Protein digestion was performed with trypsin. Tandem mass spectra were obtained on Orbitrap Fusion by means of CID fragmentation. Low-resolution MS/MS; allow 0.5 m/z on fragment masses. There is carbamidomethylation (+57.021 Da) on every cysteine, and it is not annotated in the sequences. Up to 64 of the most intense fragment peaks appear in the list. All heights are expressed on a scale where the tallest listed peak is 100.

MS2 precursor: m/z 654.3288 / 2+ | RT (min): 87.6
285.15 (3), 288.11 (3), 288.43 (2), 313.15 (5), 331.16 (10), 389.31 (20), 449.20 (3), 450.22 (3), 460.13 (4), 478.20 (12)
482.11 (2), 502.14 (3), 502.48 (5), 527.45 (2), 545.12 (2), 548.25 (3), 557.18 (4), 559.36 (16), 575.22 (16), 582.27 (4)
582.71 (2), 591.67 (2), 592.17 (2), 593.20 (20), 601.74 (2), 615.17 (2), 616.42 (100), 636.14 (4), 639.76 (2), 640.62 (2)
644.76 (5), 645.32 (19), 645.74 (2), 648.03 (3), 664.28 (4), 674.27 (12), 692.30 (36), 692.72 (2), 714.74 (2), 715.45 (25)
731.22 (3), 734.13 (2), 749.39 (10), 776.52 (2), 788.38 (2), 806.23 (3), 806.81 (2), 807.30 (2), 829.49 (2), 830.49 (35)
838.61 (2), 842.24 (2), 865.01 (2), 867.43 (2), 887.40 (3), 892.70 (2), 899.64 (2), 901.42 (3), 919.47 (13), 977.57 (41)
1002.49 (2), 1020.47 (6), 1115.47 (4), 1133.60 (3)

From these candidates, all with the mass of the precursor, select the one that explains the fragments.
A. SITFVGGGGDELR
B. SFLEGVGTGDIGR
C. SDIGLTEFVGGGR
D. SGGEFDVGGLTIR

It is D, SGGEFDVGGLTIR. Match counts for b and y ions: 6 for A, 2 for B, 2 for C and 18 for D.

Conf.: secure, 99%
Fragment matches: 288.11 y2 +IR | 389.31 y3 +T | 502.48 y4 +L | 559.36 y5 +G | 616.42 y6 +G | 715.45 y7 +V | 830.49 y8 +D | 977.57 y9 +F | 331.16 b4 | 478.20 b5 +F | 593.20 b6 +D | 692.30 b7 +V | 749.39 b8 +G | 806.23 b9 +G | 919.47 b10 +L | 1020.47 b11 +T | 1133.60 b12 +I | 313.15 b4-H2O | 460.13 b5-H2O | 575.22 b6-H2O | 674.27 b7-H2O | 788.38 b9-H2O | 901.42 b10-H2O | 1002.49 b11-H2O | 1115.47 b12-H2O | 450.22 a5 | 664.28 a7 | 645.32 p-H2O 2+